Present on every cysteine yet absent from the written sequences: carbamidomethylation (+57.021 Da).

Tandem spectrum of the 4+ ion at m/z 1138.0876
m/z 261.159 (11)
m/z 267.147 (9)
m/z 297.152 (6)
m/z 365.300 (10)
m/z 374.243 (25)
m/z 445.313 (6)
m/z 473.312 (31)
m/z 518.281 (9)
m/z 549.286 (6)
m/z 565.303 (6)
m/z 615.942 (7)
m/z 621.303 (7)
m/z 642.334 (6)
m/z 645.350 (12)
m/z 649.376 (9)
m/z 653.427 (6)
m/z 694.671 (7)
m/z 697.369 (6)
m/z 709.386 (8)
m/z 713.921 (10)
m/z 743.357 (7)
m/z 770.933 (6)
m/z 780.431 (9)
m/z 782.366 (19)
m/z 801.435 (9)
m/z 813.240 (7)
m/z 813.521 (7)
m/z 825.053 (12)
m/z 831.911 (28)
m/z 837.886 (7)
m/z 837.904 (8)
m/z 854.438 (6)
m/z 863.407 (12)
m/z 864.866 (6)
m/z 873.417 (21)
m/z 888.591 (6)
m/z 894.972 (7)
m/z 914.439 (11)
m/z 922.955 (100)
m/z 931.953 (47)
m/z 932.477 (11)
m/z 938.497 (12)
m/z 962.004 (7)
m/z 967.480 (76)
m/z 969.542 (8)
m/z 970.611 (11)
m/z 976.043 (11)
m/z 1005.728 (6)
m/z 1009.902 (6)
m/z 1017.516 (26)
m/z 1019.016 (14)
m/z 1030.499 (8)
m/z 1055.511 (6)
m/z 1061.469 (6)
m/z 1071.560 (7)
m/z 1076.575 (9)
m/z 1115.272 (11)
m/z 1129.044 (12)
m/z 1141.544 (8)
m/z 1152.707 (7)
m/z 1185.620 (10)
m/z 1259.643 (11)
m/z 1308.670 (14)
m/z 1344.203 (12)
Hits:
* IFLVGDYSSSAEFFVTVAVFAFLYSMGALATYIFLQNKYR (90%)
Modifications: none; Chemical formula: C220H318N46O57S; Calculated monoisotopic mass: 4548.3120 Da; Error: +2.0 ppm; Share of listed intensity explained: 18%; Cleavages seen: 10 of 39; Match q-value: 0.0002; From protein: Synaptophysin (Syp, P07825); Organism: Rattus norvegicus; Order not fixed by the main ion series: I1-F2, G5-D6, Y7-V17, V19-F20, A21-F22, L23-Y24, M26-R40
Peak annotations: 261.159 b2, 374.243 b3, 445.313 a4, 473.312 b4, 645.350 b6, 894.972 y15^2+, 938.497 y16^2+, 1076.575 y18^2+, 1185.620 y20^2+, 1308.670 y22^2+, 1344.203 y23^2+

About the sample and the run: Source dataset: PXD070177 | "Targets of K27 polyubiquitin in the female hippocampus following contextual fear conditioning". In terms of species, the sample is from Rattus norvegicus. Recorded for this sample: strain: Sprague-Dawley; material: dorsal hippocampus CA1; extract: K27 polyubiquitin immunoprecipitation; sex: female. The proteins were cleaved with trypsin. The instrument used was Bruker Daltonics timsTOF series.